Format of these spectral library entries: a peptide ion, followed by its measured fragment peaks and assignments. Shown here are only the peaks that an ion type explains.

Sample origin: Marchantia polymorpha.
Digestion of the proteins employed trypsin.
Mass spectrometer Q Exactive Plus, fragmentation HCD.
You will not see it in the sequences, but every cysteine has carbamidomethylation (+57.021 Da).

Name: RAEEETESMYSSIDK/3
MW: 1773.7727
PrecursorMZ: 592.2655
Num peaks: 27
102.055 66 Imm-E
104.053 47 Imm-M
129.102 46 y1-H2O
130.086 22 y1-NH3
136.076 99 Imm-Y
147.113 33 y1
191.084 17 internal-SM-CO
213.086 17 internal-ET-H2O
219.079 12 internal-SM
231.097 12 internal-ET
262.138 29 y2
349.658 14 b6-H2O++
357.186 14 b3
414.180 23 b7-H2O++
462.256 25 y4
486.229 38 b4
549.287 64 y5
615.272 68 b5
698.308 43 b6-H2O
712.350 100 y6
716.314 41 b6
843.383 24 y7
845.358 40 b7
914.386 30 b8-H2O
930.420 48 y8
932.396 41 b8
1063.418 18 b9
ID confidence: almost certain, 99%

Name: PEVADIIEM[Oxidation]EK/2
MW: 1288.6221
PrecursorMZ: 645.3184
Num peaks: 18
129.102 21 y1-H2O
130.086 13 y1-NH3
147.113 23 y1
199.107 48 a2
227.102 100 b2
326.172 28 b3
423.190 10 y3
552.233 10 y4
613.316 9 precursor-CH4SO++
665.316 16 y5
778.396 14 y6
829.428 10 y7-CH4SO
893.427 16 y7
900.467 16 y8-CH4SO
964.464 34 y8
999.534 23 y9-CH4SO
1063.532 28 y9
1192.568 14 y10
ID confidence: almost certain, 99%